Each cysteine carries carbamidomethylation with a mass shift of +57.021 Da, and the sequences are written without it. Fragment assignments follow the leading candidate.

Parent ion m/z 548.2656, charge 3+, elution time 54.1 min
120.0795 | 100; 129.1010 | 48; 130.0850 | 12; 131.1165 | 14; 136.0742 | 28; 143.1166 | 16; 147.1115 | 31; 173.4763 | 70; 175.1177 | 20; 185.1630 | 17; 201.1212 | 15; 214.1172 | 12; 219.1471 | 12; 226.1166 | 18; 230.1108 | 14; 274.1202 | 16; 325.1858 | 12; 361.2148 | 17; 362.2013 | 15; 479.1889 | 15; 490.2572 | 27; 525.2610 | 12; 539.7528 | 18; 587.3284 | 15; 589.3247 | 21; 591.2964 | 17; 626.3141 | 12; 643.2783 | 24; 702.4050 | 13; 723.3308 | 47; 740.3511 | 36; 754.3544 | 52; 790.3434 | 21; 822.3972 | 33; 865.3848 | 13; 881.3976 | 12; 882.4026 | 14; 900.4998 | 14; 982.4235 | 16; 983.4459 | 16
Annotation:
120.0795: immonium F
129.1010: y1-H2O+
130.0850: y1-NH3+
136.0742: immonium Y
147.1115: y1+
362.2013: y3+
479.1889: b4-NH3+
525.2610: y4+
626.3141: y5+
643.2783: b5+
723.3308: y6-NH3+
740.3511: y6+
790.3434: b6+
Candidate sequences:
- QHTEFFLNTYNTK [very strong]
Modifications: none
Explained intensity: 43%
Backbone bonds with an ion: 7 of 12
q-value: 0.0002
Protein: Collagen alpha-3(VI) chain-like protein (ROHU_018803, A0A498NB91)
Location: 486-498
Taxon: Labeo rohita
Stretches of unproven order: Q1-F5, N11-T12

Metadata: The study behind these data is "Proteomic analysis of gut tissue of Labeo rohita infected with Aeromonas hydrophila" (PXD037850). The sample originates from Labeo rohita. Protease used: trypsin. Data were collected with HCD fragmentation on Orbitrap Fusion.